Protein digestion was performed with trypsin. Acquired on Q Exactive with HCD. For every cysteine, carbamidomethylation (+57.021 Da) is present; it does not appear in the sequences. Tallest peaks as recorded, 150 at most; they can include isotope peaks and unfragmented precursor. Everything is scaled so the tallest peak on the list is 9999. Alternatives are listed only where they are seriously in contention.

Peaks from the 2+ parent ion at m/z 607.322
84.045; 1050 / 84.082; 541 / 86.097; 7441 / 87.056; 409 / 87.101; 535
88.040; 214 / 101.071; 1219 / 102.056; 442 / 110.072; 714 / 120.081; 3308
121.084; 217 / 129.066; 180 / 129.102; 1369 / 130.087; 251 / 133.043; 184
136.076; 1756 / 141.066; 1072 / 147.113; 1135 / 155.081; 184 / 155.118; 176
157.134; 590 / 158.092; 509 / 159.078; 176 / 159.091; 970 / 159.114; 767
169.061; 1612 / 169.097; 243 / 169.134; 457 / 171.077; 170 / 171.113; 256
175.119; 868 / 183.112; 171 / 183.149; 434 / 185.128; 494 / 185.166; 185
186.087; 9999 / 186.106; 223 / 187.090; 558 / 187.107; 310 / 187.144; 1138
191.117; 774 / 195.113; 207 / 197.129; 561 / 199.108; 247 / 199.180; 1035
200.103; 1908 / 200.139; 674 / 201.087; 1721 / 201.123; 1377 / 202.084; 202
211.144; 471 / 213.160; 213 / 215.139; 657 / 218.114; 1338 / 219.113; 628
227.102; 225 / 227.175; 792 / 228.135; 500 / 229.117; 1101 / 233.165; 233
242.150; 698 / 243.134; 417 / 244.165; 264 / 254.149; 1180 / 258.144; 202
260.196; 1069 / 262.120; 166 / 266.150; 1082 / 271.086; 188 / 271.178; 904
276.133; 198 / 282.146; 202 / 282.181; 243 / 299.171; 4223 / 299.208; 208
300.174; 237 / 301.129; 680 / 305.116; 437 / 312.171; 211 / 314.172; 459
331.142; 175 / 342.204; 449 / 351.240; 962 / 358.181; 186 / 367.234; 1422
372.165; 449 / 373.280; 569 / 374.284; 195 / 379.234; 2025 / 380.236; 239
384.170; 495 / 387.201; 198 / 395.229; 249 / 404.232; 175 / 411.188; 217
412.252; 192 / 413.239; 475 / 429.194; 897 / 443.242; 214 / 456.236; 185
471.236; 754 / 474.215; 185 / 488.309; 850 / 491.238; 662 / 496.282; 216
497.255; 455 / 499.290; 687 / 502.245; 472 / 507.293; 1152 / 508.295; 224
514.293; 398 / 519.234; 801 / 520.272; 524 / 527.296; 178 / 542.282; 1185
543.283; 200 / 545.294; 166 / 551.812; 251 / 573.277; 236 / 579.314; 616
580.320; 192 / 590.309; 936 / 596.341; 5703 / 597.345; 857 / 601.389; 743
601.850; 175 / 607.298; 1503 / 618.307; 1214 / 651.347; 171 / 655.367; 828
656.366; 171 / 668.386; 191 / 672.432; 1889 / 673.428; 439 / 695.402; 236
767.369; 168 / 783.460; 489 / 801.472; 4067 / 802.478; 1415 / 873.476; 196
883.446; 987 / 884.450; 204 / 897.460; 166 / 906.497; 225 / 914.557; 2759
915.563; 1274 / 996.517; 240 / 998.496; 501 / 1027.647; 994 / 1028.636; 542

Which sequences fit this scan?
1. AFGGWVPPAIQA (prob. 0.99)

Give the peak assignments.
86.097: immonium L/I; 596.341: y6; 120.081: immonium F; 379.234: PPAI internal; 200.103: y2-H2O; 201.087: y2-NH3; 218.114: y2; 101.071: immonium Q; 618.307: b6; 507.293: PPAIQ internal; 266.150: PPA internal; 84.045: immonium Q-NH3; 883.446: b9; 159.091: immonium W; 590.309: a6; 597.345: y6 M+1; 519.234: b5; 191.117: a2; 499.290: y5; 301.129: GGW internal; 491.238: a5; 219.113: b2; 579.314: y6-NH3; 87.101: immonium L/I M+1; 314.172: y3-NH3; 282.181: PAI internal; 996.517: b10; 380.236: PPAI internal M+1; 695.402: y7; 508.295: PPAIQ internal M+1; 121.084: immonium F M+1; 884.450: b9 M+1; 276.133: b3; 580.320: y6-NH3 M+1; 262.120: FGG internal

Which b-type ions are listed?
b2, b3, b5, b6, b9 and b10.

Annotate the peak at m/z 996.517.
m/z 996.517 is labelled b10, which refers to the first 10 residues (AFGGWVPPAI), charge 1+.

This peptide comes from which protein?
Amidase domain-containing protein (PSYICH_LOCUS2241, A0A9P0CDJ4), residues 519 to 530.

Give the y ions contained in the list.
y2, y5, y6 and y7.